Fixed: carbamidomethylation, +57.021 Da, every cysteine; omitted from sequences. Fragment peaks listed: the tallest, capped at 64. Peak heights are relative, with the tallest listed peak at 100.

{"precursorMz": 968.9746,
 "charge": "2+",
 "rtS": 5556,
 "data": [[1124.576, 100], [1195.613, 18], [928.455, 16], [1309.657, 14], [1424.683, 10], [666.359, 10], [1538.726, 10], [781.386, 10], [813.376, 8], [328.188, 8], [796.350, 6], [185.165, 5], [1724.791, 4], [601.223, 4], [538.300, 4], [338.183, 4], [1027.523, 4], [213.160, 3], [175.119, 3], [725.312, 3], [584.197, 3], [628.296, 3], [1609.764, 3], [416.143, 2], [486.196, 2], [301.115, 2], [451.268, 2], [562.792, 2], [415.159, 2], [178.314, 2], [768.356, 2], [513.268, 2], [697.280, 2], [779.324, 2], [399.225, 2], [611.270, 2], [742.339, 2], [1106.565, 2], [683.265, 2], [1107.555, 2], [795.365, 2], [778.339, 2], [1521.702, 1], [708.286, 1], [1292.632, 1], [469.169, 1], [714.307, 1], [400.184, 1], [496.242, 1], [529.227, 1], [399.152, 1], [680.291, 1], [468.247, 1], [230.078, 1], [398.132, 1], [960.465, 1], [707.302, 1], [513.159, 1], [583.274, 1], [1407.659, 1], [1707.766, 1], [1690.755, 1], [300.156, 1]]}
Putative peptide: VLDANDNAPVFN[+0.9840]QSLYR
Reliability: 98%
Modified residues: deamidation on N12
Calculated monoisotopic mass: 1935.9327 Da
Intensity explained: 88%
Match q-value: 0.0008
Measured neutral mass: 1935.935 Da
Peak labels: 175.119 is y(1), 338.183 is y(2), 451.268 is y(3), 538.300 is y(4), 666.359 is y(5), 781.386 is y(6), 928.455 is y(7), 1027.523 is y(8), 1124.576 is y(9), 562.792 is y(9)++, 1195.613 is y(10), 1309.657 is y(11), 1424.683 is y(12), 1538.726 is y(13), 1609.764 is y(14), 1724.791 is y(15), 213.160 is b(2), 328.188 is b(3), 399.225 is b(4), 513.268 is b(5), 628.296 is b(6), 742.339 is b(7), 813.376 is b(8), 1106.565 is y(9)-H2O, 1107.555 is y(9)-NH3, 1292.632 is y(11)-NH3, 1407.659 is y(12)-NH3, 1521.702 is y(13)-NH3, 1707.766 is y(15)-NH3, 496.242 is b(5)-NH3, 611.270 is b(6)-NH3, 725.312 is b(7)-NH3, 795.365 is b(8)-H2O, 796.350 is b(8)-NH3, 185.165 is a(2), 960.465 is prec-NH3++, 230.078 is internal ND, 300.156 is internal LDA, 301.115 is internal DAN, 415.159 is internal ANDN, 416.143 is internal DAND

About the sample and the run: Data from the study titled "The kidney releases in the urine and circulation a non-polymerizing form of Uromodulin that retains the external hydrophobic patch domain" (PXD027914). Derived from Homo sapiens. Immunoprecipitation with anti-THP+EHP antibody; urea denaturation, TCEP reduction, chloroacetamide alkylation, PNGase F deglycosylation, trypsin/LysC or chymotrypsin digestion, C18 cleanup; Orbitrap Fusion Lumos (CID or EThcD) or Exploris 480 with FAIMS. Sample conditions: method: Orbitrap Fusion Lumos, trypsin digest, EThcD. Digestion: trypsin. Fragmentation type: HCD.